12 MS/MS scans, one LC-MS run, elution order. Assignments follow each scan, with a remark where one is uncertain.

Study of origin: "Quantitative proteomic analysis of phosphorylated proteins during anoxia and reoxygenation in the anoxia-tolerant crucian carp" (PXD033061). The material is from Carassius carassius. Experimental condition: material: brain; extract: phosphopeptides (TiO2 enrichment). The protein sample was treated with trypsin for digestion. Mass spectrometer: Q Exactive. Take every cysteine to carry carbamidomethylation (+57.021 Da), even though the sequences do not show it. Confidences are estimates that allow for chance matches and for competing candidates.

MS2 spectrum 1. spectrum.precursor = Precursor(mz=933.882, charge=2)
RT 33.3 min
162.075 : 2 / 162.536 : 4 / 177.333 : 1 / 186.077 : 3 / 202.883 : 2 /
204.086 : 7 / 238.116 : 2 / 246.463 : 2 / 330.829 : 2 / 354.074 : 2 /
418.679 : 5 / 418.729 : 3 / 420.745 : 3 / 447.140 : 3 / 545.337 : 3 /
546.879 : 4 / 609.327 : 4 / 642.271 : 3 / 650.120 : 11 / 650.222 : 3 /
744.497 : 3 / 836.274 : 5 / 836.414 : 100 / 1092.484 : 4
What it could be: not identified
Observed mass: 1865.749 Da

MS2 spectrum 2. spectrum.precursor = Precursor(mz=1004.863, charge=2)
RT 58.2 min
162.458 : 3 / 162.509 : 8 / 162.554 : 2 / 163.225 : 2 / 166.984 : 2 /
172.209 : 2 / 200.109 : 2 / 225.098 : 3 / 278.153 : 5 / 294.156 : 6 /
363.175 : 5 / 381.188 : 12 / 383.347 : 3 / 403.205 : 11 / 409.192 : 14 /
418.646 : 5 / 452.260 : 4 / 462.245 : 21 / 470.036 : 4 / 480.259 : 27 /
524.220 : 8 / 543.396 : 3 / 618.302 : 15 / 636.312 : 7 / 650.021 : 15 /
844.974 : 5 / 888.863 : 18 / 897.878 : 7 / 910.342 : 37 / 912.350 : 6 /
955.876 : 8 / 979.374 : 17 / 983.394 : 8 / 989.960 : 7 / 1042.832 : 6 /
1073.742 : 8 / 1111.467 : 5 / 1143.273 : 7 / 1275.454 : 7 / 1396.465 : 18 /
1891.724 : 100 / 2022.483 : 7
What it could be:
- VGHSVSS[+79.9663]PTS[+79.9663]PCEDMMK	70%
- VGHSVS[+79.9663]SPTS[+79.9663]PCEDMMK	25%
Observed mass: 2007.711 Da
What each peak is (first sequence):
162.458 : 3 [?] / 162.509 : 8 [?] / 162.554 : 2 [?] / 163.225 : 2 [?] / 166.984 : 2 [?] /
172.209 : 2 [?] / 200.109 : 2 [?] / 225.098 : 3 [?] / 278.153 : 5 [y2] / 294.156 : 6 [b3] /
363.175 : 5 [b4-H2O] / 381.188 : 12 [b4] / 383.347 : 3 [?] / 403.205 : 11 [?] / 409.192 : 14 [y3] /
418.646 : 5 [?] / 452.260 : 4 [a5] / 462.245 : 21 [b5-H2O] / 470.036 : 4 [?] / 480.259 : 27 [b5] /
524.220 : 8 [y4] / 543.396 : 3 [?] / 618.302 : 15 [?] / 636.312 : 7 [b7-H3PO4] / 650.021 : 15 [?] /
844.974 : 5 [?] / 888.863 : 18 [?] / 897.878 : 7 [?] / 910.342 : 37 [y7] / 912.350 : 6 [?] /
955.876 : 8 [parent-H3PO4^2+] / 979.374 : 17 [y8-H3PO4] / 983.394 : 8 [?] / 989.960 : 7 [?] / 1042.832 : 6 [?] /
1073.742 : 8 [?] / 1111.467 : 5 [?] / 1143.273 : 7 [?] / 1275.454 : 7 [y10] / 1396.465 : 18 [?] /
1891.724 : 100 [?] / 2022.483 : 7 [?]

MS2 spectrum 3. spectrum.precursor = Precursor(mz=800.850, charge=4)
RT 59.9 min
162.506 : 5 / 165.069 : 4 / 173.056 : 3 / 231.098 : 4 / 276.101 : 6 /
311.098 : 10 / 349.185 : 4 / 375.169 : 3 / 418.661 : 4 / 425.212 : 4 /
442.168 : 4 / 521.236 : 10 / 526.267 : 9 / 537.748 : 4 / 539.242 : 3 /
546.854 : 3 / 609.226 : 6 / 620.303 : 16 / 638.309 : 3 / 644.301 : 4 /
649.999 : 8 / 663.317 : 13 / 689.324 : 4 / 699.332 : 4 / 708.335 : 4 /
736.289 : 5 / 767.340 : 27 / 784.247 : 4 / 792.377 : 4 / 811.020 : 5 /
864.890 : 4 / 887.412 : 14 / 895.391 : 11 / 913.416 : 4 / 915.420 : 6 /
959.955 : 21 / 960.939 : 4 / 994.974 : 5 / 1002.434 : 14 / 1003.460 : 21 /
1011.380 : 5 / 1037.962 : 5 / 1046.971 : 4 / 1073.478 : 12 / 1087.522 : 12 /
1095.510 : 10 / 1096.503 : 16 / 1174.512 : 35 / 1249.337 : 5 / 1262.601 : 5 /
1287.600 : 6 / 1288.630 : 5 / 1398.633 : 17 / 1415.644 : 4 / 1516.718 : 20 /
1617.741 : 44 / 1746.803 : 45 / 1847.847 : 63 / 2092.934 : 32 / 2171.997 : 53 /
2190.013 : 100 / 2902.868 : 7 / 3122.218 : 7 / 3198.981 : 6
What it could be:
- DGSS[+79.9663]PIVM[+15.9949]QPSSATETTQLTADSHHTSYR	80%
- DGS[+79.9663]SPIVM[+15.9949]QPSSATETTQLTADSHHTSYR	20%
Observed mass: 3199.371 Da
What each peak is (first sequence):
162.506 : 5 [?] / 165.069 : 4 [?] / 173.056 : 3 [b2] / 231.098 : 4 [internal TE] / 276.101 : 6 [internal M[+15.9949]Q] /
311.098 : 10 [?] / 349.185 : 4 [?] / 375.169 : 3 [internal VM[+15.9949]Q] / 418.661 : 4 [?] / 425.212 : 4 [y3] /
442.168 : 4 [?] / 521.236 : 10 [?] / 526.267 : 9 [y4] / 537.748 : 4 [?] / 539.242 : 3 [b6-H3PO4] /
546.854 : 3 [?] / 609.226 : 6 [?] / 620.303 : 16 [?] / 638.309 : 3 [b7-H3PO4] / 644.301 : 4 [y11^2+] /
649.999 : 8 [?] / 663.317 : 13 [y5] / 689.324 : 4 [?] / 699.332 : 4 [y12-H2O^2+] / 708.335 : 4 [y12^2+] /
736.289 : 5 [b7] / 767.340 : 27 [?] / 784.247 : 4 [?] / 792.377 : 4 [?] / 811.020 : 5 [?] /
864.890 : 4 [y15-H2O^2+] / 887.412 : 14 [y7] / 895.391 : 11 [?] / 913.416 : 4 [b9-H3PO4] / 915.420 : 6 [y16-H2O^2+] /
959.955 : 21 [y17^2+] / 960.939 : 4 [?] / 994.974 : 5 [?] / 1002.434 : 14 [y8] / 1003.460 : 21 [y18^2+] /
1011.380 : 5 [b9] / 1037.962 : 5 [y19-H2O^2+] / 1046.971 : 4 [y19^2+] / 1073.478 : 12 [y9] / 1087.522 : 12 [?] /
1095.510 : 10 [y20^2+] / 1096.503 : 16 [?] / 1174.512 : 35 [y10] / 1249.337 : 5 [?] / 1262.601 : 5 [?] /
1287.600 : 6 [y11] / 1288.630 : 5 [?] / 1398.633 : 17 [y12-NH3] / 1415.644 : 4 [y12] / 1516.718 : 20 [y13] /
1617.741 : 44 [y14] / 1746.803 : 45 [y15] / 1847.847 : 63 [y16] / 2092.934 : 32 [y19] / 2171.997 : 53 [y20-H2O] /
2190.013 : 100 [y20] / 2902.868 : 7 [?] / 3122.218 : 7 [?] / 3198.981 : 6 [?]

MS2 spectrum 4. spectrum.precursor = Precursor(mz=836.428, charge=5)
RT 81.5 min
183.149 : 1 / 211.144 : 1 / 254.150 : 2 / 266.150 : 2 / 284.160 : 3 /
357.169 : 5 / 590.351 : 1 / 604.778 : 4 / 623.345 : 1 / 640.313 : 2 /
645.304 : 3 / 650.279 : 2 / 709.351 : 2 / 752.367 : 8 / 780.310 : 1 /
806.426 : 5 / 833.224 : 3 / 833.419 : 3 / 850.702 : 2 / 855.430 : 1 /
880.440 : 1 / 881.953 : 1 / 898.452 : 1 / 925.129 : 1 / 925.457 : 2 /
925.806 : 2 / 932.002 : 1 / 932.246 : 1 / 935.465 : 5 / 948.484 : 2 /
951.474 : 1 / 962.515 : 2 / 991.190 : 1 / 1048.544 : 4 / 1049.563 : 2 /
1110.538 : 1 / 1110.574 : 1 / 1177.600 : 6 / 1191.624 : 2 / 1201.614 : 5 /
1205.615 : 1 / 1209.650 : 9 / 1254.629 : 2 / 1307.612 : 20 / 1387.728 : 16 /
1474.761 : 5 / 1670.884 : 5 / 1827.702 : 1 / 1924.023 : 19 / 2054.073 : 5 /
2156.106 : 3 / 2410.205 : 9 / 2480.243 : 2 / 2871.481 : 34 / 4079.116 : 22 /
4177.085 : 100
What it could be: no reliable match
Observed mass: 4177.104 Da

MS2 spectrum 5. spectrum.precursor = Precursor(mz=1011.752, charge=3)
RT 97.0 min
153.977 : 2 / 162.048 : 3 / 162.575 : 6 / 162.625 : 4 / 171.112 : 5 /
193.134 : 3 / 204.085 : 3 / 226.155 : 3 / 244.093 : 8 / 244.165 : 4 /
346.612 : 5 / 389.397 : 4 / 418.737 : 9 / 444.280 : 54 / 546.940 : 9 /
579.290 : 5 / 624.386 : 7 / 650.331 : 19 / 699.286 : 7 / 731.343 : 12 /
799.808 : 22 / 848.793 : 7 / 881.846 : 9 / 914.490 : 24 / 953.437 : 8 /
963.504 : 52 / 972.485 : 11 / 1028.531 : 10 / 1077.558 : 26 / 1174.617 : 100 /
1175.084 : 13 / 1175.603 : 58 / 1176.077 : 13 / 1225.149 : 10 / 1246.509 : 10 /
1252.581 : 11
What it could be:
- KKQGS[+79.9663]IDS[+79.9663]DMEDSDYPYNENIPSIK	40%
- KKQGS[+79.9663]IDSDMEDS[+79.9663]DYPYNENIPSIK	25%
- KKQGSIDS[+79.9663]DMEDS[+79.9663]DYPYNENIPSIK	20%
Observed mass: 3032.234 Da
What each peak is (first sequence):
153.977 : 2 [?] / 162.048 : 3 [?] / 162.575 : 6 [?] / 162.625 : 4 [?] / 171.112 : 5 [?] /
193.134 : 3 [b3^2+] / 204.085 : 3 [?] / 226.155 : 3 [?] / 244.093 : 8 [internal NE] / 244.165 : 4 [?] /
346.612 : 5 [?] / 389.397 : 4 [?] / 418.737 : 9 [?] / 444.280 : 54 [y4] / 546.940 : 9 [?] /
579.290 : 5 [y10-NH3^2+] / 624.386 : 7 [b6-H3PO4] / 650.331 : 19 [?] / 699.286 : 7 [?] / 731.343 : 12 [?] /
799.808 : 22 [b14-H3PO4^2+] / 848.793 : 7 [b14^2+] / 881.846 : 9 [?] / 914.490 : 24 [y8] / 953.437 : 8 [?] /
963.504 : 52 [?] / 972.485 : 11 [?] / 1028.531 : 10 [?] / 1077.558 : 26 [y9] / 1174.617 : 100 [y10] /
1175.084 : 13 [?] / 1175.603 : 58 [?] / 1176.077 : 13 [?] / 1225.149 : 10 [?] / 1246.509 : 10 [b21-H3PO4^2+] /
1252.581 : 11 [?]

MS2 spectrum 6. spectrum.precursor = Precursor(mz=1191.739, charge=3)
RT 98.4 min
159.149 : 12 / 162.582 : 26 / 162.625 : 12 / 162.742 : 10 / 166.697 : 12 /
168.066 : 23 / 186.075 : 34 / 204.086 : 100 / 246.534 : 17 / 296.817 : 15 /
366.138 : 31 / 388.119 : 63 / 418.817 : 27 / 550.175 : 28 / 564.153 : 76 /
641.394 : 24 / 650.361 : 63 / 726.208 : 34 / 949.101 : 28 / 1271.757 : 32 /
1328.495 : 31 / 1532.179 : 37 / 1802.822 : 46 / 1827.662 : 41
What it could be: no peptide assigned
Observed mass: 3572.195 Da

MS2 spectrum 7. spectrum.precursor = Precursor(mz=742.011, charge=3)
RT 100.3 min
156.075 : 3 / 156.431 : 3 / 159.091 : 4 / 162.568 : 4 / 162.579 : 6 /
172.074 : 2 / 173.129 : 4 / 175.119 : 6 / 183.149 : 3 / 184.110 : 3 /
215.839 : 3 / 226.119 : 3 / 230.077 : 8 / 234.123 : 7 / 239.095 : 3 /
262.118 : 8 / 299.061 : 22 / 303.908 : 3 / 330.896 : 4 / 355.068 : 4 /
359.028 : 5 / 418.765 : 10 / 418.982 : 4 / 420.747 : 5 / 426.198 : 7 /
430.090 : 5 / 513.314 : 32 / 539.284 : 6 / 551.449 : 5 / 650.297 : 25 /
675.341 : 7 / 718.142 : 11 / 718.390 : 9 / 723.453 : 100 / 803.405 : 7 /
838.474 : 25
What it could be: no reliable match
Observed mass: 2223.011 Da

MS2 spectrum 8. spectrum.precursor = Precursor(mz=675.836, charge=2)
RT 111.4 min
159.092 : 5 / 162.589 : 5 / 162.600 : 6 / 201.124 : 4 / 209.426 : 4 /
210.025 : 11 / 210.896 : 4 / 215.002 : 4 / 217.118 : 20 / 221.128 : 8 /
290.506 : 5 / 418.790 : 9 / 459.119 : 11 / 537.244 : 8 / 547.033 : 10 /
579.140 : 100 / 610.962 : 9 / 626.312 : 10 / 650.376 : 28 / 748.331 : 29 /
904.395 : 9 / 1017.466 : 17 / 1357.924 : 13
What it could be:
- RVS[+79.9663]PLDLSSVTP	55%
Observed mass: 1349.657 Da
What each peak is:
159.092 : 5 [?] / 162.589 : 5 [?] / 162.600 : 6 [?] / 201.124 : 4 [?] / 209.426 : 4 [?] /
210.025 : 11 [?] / 210.896 : 4 [?] / 215.002 : 4 [?] / 217.118 : 20 [y2] / 221.128 : 8 [?] /
290.506 : 5 [?] / 418.790 : 9 [?] / 459.119 : 11 [?] / 537.244 : 8 [?] / 547.033 : 10 [?] /
579.140 : 100 [?] / 610.962 : 9 [?] / 626.312 : 10 [?] / 650.376 : 28 [?] / 748.331 : 29 [b6] /
904.395 : 9 [?] / 1017.466 : 17 [b9-H2O] / 1357.924 : 13 [?]

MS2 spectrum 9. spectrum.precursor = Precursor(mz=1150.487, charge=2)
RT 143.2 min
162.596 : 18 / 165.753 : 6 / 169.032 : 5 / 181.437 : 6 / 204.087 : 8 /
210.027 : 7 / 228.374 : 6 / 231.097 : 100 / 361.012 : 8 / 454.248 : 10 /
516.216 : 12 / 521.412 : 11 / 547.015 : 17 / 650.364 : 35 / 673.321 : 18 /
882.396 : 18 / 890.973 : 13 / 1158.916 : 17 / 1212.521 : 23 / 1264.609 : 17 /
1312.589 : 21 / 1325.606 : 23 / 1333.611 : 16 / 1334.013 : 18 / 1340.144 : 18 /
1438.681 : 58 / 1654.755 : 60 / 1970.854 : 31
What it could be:
- [-17.0265]-QSQPSTAREDELLSETS[+79.9663]FPD	65%
- [-17.0265]-QSQPSTAREDELLSET[+79.9663]SFPD	10%
Observed mass: 2298.959 Da
What each peak is (first sequence):
162.596 : 18 [?] / 165.753 : 6 [?] / 169.032 : 5 [?] / 181.437 : 6 [?] / 204.087 : 8 [?] /
210.027 : 7 [?] / 228.374 : 6 [?] / 231.097 : 100 [y2] / 361.012 : 8 [?] / 454.248 : 10 [?] /
516.216 : 12 [?] / 521.412 : 11 [?] / 547.015 : 17 [?] / 650.364 : 35 [?] / 673.321 : 18 [?] /
882.396 : 18 [?] / 890.973 : 13 [?] / 1158.916 : 17 [?] / 1212.521 : 23 [b11] / 1264.609 : 17 [?] /
1312.589 : 21 [?] / 1325.606 : 23 [b12] / 1333.611 : 16 [?] / 1334.013 : 18 [?] / 1340.144 : 18 [?] /
1438.681 : 58 [b13] / 1654.755 : 60 [b15] / 1970.854 : 31 [?]

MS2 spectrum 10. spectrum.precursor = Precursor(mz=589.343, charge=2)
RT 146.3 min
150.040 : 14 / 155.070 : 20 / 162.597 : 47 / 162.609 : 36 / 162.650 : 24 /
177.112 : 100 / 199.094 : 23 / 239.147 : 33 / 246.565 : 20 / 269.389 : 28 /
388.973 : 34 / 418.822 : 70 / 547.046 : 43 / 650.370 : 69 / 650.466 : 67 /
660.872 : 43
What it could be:
- KVSGRPPPSPR	60%
Observed mass: 1176.671 Da
What each peak is:
150.040 : 14 [?] / 155.070 : 20 [?] / 162.597 : 47 [?] / 162.609 : 36 [?] / 162.650 : 24 [?] /
177.112 : 100 [?] / 199.094 : 23 [?] / 239.147 : 33 [?] / 246.565 : 20 [?] / 269.389 : 28 [?] /
388.973 : 34 [?] / 418.822 : 70 [?] / 547.046 : 43 [?] / 650.370 : 69 [y6] / 650.466 : 67 [?] /
660.872 : 43 [?]

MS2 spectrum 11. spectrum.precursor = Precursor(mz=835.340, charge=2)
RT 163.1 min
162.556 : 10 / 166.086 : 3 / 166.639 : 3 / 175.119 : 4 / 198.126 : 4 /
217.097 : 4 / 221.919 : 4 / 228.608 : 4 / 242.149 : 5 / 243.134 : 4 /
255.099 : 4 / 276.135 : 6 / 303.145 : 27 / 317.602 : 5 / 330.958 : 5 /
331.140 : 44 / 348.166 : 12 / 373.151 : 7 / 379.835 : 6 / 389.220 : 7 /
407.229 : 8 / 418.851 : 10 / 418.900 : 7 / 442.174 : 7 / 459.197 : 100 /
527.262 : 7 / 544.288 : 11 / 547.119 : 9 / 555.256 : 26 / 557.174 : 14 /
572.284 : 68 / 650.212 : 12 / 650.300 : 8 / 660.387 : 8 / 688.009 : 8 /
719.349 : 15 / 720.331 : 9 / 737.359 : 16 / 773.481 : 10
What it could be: no confident match
Observed mass: 1668.665 Da

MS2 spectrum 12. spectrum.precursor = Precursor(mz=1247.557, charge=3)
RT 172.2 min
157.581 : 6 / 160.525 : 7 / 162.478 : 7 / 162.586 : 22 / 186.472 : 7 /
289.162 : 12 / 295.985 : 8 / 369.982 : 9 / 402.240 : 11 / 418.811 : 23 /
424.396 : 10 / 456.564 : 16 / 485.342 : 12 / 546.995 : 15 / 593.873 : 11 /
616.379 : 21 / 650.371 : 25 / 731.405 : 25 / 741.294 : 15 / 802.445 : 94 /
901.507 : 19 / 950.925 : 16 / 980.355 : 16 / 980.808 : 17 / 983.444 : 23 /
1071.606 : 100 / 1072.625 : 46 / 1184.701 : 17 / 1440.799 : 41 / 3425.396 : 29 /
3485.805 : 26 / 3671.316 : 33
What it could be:
- LNS[+79.9663]QQS[+79.9663]MEYLTEEECAQVQQLGLVADTLINR	60%
- LNS[+79.9663]QQSMEYLT[+79.9663]EEECAQVQQLGLVADTLINR	10%
- LNSQQS[+79.9663]MEYLT[+79.9663]EEECAQVQQLGLVADTLINR	10%
Observed mass: 3739.649 Da
What each peak is (first sequence):
157.581 : 6 [?] / 160.525 : 7 [?] / 162.478 : 7 [?] / 162.586 : 22 [?] / 186.472 : 7 [?] /
289.162 : 12 [y2] / 295.985 : 8 [?] / 369.982 : 9 [?] / 402.240 : 11 [y3] / 418.811 : 23 [?] /
424.396 : 10 [?] / 456.564 : 16 [?] / 485.342 : 12 [?] / 546.995 : 15 [?] / 593.873 : 11 [?] /
616.379 : 21 [y5] / 650.371 : 25 [?] / 731.405 : 25 [y6] / 741.294 : 15 [?] / 802.445 : 94 [y7] /
901.507 : 19 [y8] / 950.925 : 16 [?] / 980.355 : 16 [b8-H3PO4] / 980.808 : 17 [?] / 983.444 : 23 [?] /
1071.606 : 100 [y10] / 1072.625 : 46 [?] / 1184.701 : 17 [y11] / 1440.799 : 41 [y13] / 3425.396 : 29 [?] /
3485.805 : 26 [?] / 3671.316 : 33 [?]